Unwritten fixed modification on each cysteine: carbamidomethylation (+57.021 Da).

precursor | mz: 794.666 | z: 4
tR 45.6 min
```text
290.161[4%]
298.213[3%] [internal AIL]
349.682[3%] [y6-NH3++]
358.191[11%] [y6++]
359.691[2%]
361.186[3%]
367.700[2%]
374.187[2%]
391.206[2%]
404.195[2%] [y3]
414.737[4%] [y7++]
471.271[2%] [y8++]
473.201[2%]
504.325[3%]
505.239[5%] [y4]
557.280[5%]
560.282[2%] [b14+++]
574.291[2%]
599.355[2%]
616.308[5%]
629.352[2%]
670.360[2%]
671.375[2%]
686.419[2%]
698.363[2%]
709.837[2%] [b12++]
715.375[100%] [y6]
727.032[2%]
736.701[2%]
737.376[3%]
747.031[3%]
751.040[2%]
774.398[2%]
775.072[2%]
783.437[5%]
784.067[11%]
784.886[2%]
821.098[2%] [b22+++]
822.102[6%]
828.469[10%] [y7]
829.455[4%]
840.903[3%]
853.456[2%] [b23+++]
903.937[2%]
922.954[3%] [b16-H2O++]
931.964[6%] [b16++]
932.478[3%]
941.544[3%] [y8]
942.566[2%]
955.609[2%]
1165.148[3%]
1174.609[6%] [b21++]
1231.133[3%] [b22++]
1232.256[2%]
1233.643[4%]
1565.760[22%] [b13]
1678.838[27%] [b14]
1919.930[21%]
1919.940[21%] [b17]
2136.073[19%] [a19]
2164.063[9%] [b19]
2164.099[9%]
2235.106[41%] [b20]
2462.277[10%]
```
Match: LERPHEGVAHEYFLPSGPFAILPLTDNR (highly likely)
PTMs: none; Calculated mass: 3174.6251 Da; Intensity explained: 67%; Bonds covered: 12 of 27; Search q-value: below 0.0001; Source protein: 2-polyprenyl-6-methoxyphenol hydroxylase (CCNA_00106, A0A0H3C4H9); Location: 211-238; Organism: Caulobacter vibrioides

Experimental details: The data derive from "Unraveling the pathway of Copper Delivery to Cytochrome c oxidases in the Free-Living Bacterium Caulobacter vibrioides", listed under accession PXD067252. Biological source: Caulobacter vibrioides NA1000. Conditions of this sample: strain: NA1000; material: whole cells. Peptides were produced with trypsin as the protease. Data were collected on timsTOF Pro.